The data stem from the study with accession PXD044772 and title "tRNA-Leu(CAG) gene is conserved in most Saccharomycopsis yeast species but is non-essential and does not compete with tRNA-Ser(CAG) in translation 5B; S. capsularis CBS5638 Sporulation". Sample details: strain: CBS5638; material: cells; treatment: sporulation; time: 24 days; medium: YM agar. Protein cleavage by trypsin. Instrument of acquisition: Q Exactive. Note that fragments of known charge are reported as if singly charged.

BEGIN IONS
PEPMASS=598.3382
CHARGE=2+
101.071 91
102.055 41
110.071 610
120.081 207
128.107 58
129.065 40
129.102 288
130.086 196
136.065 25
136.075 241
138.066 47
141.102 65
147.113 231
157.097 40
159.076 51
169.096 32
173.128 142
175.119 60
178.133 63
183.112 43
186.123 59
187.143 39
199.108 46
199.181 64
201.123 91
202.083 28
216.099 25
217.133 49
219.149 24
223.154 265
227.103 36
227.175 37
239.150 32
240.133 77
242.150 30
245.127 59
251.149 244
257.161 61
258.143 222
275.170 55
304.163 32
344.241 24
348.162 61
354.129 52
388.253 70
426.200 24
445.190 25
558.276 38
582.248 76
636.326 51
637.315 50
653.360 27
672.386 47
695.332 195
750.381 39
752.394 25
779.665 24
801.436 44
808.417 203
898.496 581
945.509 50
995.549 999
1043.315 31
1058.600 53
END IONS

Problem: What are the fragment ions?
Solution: y1 147.113 | y2 275.170 | y3 388.253 | y9 1058.600 | b2 251.149 | b5 582.248 | b6 695.332 | b7 808.417 | y1-H2O 129.102 | y1-NH3 130.086 | y2-H2O 257.161 | y2-NH3 258.143 | b3-H2O 348.162 | a2 223.154 | int. LDTD 445.190 | Q immonium 101.071 | H immonium 110.071

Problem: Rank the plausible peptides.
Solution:
1. HLDTDLLIQK [almost certain, 99%]

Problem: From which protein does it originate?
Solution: Inositol hexakisphosphate and diphosphoinositol-pentakisphosphate kinase (DASC09_048720, A0AAV5QSJ4, Saccharomycopsis crataegensis), residues 1140 to 1149.

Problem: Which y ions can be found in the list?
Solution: y1, y2, y3 and y9.

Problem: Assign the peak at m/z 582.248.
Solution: The peak at m/z 582.248 is b5: the first 5 residues (HLDTD), charge 1+.

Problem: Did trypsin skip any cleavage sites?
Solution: None.